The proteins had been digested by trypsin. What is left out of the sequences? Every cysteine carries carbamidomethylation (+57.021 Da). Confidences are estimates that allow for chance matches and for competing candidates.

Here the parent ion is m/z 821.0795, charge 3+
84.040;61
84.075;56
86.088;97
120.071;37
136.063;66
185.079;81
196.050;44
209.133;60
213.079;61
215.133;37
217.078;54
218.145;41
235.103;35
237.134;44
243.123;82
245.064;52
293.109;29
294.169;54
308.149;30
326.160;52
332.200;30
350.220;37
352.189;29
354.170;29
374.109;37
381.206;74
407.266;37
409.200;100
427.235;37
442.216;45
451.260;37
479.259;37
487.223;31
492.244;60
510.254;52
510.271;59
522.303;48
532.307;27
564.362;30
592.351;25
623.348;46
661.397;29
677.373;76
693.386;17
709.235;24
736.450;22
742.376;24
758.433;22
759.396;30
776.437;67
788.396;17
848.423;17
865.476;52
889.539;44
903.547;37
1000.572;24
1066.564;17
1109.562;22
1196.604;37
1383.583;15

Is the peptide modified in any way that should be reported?
No modifications to list.

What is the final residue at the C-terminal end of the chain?
Lysine (K).

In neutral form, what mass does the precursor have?
From (m/z − 1.00728) × 3 we get 2460.217 Da.

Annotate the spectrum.
218.15 -> y2 +AK, 381.21 -> y3 +Y, 510.25 -> y4 +E, 623.35 -> y5 +L, 736.45 -> y6 +L, 865.48 -> y7 +E, 1109.56 -> y9 +DE, 1196.60 -> y10 +S, 213.08 -> b2 +DP, 326.16 -> b3 +L, 427.24 -> b4 +T, 677.37 -> b6 +IH, 776.44 -> b7 +V, 889.54 -> b8 +L, 492.24 -> y4-H2O, 848.42 -> y7-NH3, 308.15 -> b3-H2O, 409.20 -> b4-H2O, 522.30 -> b5-H2O, 758.43 -> b7-H2O, 1000.57 -> b9-H2O, 350.22 -> IHV internal

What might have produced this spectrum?
  DPLTIHVLESCSDEELLEYAK, almost certain, 99%

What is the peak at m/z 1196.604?
For m/z 1196.604, the assignment is y10: the last 10 residues (SDEELLEYAK), charge 1+.

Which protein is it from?
Multifunctional fusion protein (rpoB, A0A387LAR6, Helicobacter pylori), residues 1186 to 1206; number of other genes with the same peptide: 1.